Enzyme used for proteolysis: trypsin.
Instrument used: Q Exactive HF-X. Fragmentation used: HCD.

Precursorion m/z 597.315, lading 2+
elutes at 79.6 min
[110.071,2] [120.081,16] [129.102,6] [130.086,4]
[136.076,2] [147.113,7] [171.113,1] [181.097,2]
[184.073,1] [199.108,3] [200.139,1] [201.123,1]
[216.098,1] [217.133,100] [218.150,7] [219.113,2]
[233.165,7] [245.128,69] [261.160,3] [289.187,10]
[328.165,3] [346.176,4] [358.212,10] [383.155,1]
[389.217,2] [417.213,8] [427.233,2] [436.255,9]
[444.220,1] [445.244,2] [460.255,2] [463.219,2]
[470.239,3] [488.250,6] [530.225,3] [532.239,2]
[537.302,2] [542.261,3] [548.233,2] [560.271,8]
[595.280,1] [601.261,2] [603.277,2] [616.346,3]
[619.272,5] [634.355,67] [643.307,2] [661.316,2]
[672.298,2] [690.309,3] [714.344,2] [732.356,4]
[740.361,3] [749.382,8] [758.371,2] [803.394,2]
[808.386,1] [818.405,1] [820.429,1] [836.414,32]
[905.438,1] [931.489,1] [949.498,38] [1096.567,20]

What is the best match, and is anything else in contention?
PFLSDPTFAAK [0.99]

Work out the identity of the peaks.
120.081  imm. F
129.102  y1-H2O
130.086  y1-NH3
147.113  y1
171.113  PT-CO internal
181.097  PT-H2O internal
199.108  PT internal
200.139  y2-H2O
201.123  y2-NH3
217.133  a2
218.150  y2
219.113  FA internal
233.165  FL-CO internal
245.128  b2
261.160  FL internal
289.187  y3
328.165  PTF-H2O internal
346.176  PTF internal
358.212  b3
417.213  PTFA internal
427.233  b4-H2O
436.255  y4
445.244  b4
463.219  FLSD internal
488.250  PTFAA internal
537.302  y5
542.261  b5-H2O
560.271  b5
616.346  y6-H2O
634.355  y6
732.356  y7-NH3
740.361  b7-H2O
749.382  y7
758.371  b7
818.405  y8-H2O
836.414  y8
905.438  b8
931.489  y9-H2O
949.498  y9
1096.567  y10

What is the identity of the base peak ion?
m/z 217.133 is a2: the first 2 residues (PF), charge 1+, minus CO.

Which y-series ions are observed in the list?
y1, y2, y3, y4, y5, y6, y7, y8, y9 and y10.